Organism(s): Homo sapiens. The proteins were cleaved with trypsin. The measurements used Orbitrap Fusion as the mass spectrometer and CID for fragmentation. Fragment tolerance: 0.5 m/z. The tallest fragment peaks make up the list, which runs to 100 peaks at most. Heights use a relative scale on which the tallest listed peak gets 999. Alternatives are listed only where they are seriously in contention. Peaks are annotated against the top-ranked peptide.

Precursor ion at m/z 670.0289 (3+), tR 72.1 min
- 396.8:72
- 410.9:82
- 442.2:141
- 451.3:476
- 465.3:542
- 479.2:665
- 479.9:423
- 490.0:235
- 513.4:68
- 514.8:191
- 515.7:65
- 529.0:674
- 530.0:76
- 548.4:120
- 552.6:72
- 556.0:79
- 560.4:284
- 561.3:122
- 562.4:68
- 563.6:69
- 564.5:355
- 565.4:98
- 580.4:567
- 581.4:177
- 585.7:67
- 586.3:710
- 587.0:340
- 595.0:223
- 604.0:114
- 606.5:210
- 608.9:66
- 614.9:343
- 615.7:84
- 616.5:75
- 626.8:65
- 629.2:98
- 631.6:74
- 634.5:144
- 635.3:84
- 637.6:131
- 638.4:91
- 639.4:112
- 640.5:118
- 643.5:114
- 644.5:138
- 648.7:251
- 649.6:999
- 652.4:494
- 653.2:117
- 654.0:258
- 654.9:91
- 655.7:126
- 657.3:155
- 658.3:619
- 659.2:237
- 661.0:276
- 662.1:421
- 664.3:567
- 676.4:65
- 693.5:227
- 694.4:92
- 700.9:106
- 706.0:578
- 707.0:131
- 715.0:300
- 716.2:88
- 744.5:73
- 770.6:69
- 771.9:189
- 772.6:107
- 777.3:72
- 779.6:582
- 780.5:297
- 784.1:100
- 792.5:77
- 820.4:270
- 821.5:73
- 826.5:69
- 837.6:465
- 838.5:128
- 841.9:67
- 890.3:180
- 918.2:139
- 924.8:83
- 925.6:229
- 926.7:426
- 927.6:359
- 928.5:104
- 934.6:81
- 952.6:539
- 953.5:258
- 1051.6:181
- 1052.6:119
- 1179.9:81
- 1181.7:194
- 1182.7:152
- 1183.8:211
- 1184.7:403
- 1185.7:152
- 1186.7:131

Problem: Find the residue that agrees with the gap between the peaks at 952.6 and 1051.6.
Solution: A residue mass of 99.1, that of valine (V), matches the observed gap of 99.0.

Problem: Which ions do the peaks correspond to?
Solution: b7++ (586.3); b6++ (529.0); b5++ (479.2); b9++ (658.3); b11++ (779.6); b10-H2O++ (706.0); y2 (580.4); precursor-H2O+++ (664.3); y6 (952.6); y1 (451.3); y5 (837.6); b8++ (614.9); b10++ (715.0); y4 (780.5); b4 (820.4); y6 isotope (953.5); y3 (693.5); y8++ (595.0); y7 (1051.6); y2 isotope (581.4); b3 (657.3); b1 (442.2); y5 isotope (838.5); y7 isotope (1052.6); b3-H2O (639.4); y11++ (784.1); y3 isotope (694.4); a4 (792.5); b4 isotope (821.5); b11-H2O++ (770.6)

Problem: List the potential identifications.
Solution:
#1 (tmtpro)-HSQYHVDGSLEK(tmtpro) 99%